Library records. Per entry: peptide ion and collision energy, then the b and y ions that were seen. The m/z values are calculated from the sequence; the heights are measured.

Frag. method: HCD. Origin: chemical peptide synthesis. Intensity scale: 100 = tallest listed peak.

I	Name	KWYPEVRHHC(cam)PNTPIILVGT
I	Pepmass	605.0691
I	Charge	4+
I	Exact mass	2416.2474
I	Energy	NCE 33
120.066 : 100 = y1; 177.087 : 57 = y2; 276.155 : 8 = y3; 315.182 : 5 = b2; 465.224 : 8 = b10³⁺
478.245 : 16 = b3; 480.259 : 5 = b7²⁺; 535.589 : 19 = b12³⁺; 548.788 : 5 = b8²⁺; 569.272 : 57 = b13³⁺
601.623 : 49 = b14³⁺; 617.317 : 16 = b9²⁺; 639.318 : 78 = b15³⁺; 677.012 : 16 = b16³⁺; 697.333 : 32 = b10²⁺
704.340 : 8 = b5; 714.707 : 5 = b17³⁺; 745.859 : 3 = b11²⁺; 802.881 : 16 = b12²⁺; 853.404 : 32 = b13²⁺
901.931 : 5 = b14²⁺; 958.473 : 95 = b15²⁺; 1015.015 : 51 = b16²⁺; 1071.557 : 11 = b17²⁺
$$$$

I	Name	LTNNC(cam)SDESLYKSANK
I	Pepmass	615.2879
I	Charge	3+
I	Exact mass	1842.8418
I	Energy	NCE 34
147.113 : 58 = y1; 215.139 : 58 = b2; 261.156 : 48 = y2; 332.193 : 22 = y3; 355.695 : 15 = y6²⁺
412.237 : 6 = y7²⁺; 419.225 : 100 = y4; 443.225 : 13 = b4; 455.753 : 17 = y8²⁺; 520.275 : 19 = y9²⁺
547.320 : 69 = y5; 577.788 : 25 = y10²⁺; 621.304 : 47 = y11²⁺; 701.319 : 72 = y12²⁺; 710.383 : 82 = y6
713.319 : 5 = b12²⁺; 758.341 : 61 = y13²⁺; 815.362 : 52 = y14²⁺; 823.467 : 34 = y7; 849.375 : 7 = b15²⁺
865.886 : 34 = y15²⁺; 910.499 : 52 = y8; 1039.542 : 26 = y9; 1154.569 : 25 = y10; 1241.601 : 49 = y11
$$$$

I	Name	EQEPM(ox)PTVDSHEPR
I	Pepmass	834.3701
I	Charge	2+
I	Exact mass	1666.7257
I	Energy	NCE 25
258.108 : 6 = b2; 272.172 : 20 = y2; 387.151 : 8 = b3; 401.214 : 4 = y3; 519.254 : 5 = y9²⁺
538.273 : 2 = y4; 625.305 : 11 = y5; 631.239 : 4 = b5; 641.298 : 100 = y11²⁺; 705.820 : 8 = y12²⁺
740.332 : 10 = y6; 769.849 : 2 = y13²⁺; 839.401 : 4 = y7; 928.408 : 2 = b8; 940.448 : 2 = y8
1037.501 : 46 = y9; 1184.536 : 2 = y10; 1281.589 : 23 = y11; 1396.568 : 6 = b12; 1410.632 : 3 = y12
$$$$

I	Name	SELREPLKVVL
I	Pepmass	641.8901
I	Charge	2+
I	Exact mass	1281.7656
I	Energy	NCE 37
132.102 : 3 = y1; 217.082 : 10 = b2; 231.170 : 13 = y2; 308.158 : 1 = b5²⁺; 330.166 : 1 = b3
356.685 : 4 = b6²⁺; 477.274 : 4 = b8²⁺; 486.267 : 9 = b4; 526.809 : 66 = b9²⁺; 576.343 : 11 = b10²⁺
615.310 : 21 = b5; 712.362 : 7 = b6; 825.446 : 100 = b7; 953.541 : 54 = b8; 1052.610 : 10 = b9
$$$$

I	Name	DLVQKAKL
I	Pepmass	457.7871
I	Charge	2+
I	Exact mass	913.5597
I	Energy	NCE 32
132.102 : 17 = y1; 229.118 : 100 = b2; 260.197 : 23 = y2; 328.187 : 23 = b3; 331.234 : 20 = y3
343.732 : 29 = y6²⁺; 400.274 : 9 = y7²⁺; 459.329 : 43 = y4; 587.388 : 43 = y5; 655.377 : 9 = b6
686.456 : 57 = y6
$$$$

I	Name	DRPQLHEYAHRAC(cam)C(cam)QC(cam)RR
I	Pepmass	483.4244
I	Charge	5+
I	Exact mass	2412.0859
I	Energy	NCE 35
166.114 : 1 = y2²⁺; 175.119 : 38 = y1; 249.127 : 6 = b4²⁺; 272.135 : 13 = b2; 369.188 : 4 = b3
374.198 : 16 = b6²⁺; 389.508 : 3 = y8³⁺; 390.174 : 4 = y5²⁺; 435.194 : 5 = y9³⁺; 438.720 : 14 = b7²⁺
458.873 : 13 = y10³⁺; 468.569 : 2 = b11³⁺; 470.189 : 2 = y6²⁺; 497.247 : 42 = b4; 505.707 : 13 = y7²⁺
513.228 : 57 = y11³⁺; 520.251 : 6 = b8²⁺; 555.770 : 3 = b9²⁺; 556.242 : 100 = y12³⁺; 601.928 : 36 = y13³⁺
610.331 : 28 = b5; 639.623 : 7 = y14³⁺; 682.309 : 2 = y15³⁺; 747.390 : 1 = b6; 769.338 : 2 = y11²⁺
$$$$

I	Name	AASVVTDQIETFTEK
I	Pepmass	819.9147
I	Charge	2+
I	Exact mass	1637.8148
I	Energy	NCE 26
143.081 : 10 = b2; 147.113 : 5 = y1; 230.114 : 29 = b3; 276.155 : 5 = y2; 329.182 : 49 = b4
377.203 : 18 = y3; 428.250 : 21 = b5; 524.271 : 12 = y4; 529.298 : 6 = b6; 606.293 : 3 = y10²⁺
625.319 : 19 = y5; 644.325 : 3 = b7; 655.827 : 9 = y11²⁺; 705.362 : 3 = y12²⁺; 748.878 : 2 = y13²⁺
754.362 : 28 = y6; 772.384 : 4 = b8; 867.446 : 19 = y7; 885.468 : 3 = b9; 995.504 : 14 = y8
1014.510 : 1 = b10; 1110.531 : 31 = y9; 1211.579 : 100 = y10; 1310.647 : 58 = y11; 1409.716 : 4 = y12
1496.748 : 3 = y13
$$$$